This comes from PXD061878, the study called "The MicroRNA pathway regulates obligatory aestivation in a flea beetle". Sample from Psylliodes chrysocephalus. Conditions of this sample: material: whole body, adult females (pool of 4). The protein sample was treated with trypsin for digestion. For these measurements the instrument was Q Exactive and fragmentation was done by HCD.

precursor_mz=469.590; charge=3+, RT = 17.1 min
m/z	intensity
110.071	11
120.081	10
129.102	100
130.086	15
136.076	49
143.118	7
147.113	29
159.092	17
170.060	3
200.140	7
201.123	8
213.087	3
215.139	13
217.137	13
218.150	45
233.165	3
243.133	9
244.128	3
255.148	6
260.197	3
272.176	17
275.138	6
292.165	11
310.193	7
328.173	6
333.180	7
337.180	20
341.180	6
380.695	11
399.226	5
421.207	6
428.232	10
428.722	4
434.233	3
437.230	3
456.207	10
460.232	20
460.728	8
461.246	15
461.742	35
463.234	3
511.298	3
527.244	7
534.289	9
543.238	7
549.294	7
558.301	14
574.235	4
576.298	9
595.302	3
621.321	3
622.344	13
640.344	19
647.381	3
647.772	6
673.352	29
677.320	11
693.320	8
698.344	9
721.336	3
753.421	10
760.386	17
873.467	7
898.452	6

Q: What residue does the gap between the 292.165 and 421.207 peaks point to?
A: The spacing of 129.042 matches glutamate (E), whose residue mass is 129.043.

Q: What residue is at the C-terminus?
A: K, lysine.

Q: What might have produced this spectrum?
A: YKELLSPDKDAK 0.99

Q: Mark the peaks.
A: 129.102 y1-H2O, 130.086 y1-NH3, 136.076 immonium Y, 147.113 y1, 200.140 y2-H2O, 201.123 y2-NH3, 213.087 internal-PD, 215.139 internal-EL-CO, 218.150 y2, 243.133 internal-EL, 244.128 internal-DK, 275.138 b2-NH3, 292.165 b2, 328.173 y6-H2O²⁺, 333.180 y3, 337.180 y6²⁺, 341.180 internal-PDK, 380.695 y7²⁺, 421.207 b3, 428.232 y8-H2O²⁺, 428.722 y8-NH3²⁺, 456.207 internal-PDKD, 527.244 internal-PDKDA, 534.289 b4, 549.294 y10-H2O²⁺, 558.301 y10²⁺, 576.298 y5, 595.302 b10²⁺, 622.344 y11²⁺, 647.381 b5, 673.352 y6, 760.386 y7, 873.467 y8

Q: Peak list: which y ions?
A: y1, y2, y3, y5, y6, y7, y8, y10 and y11.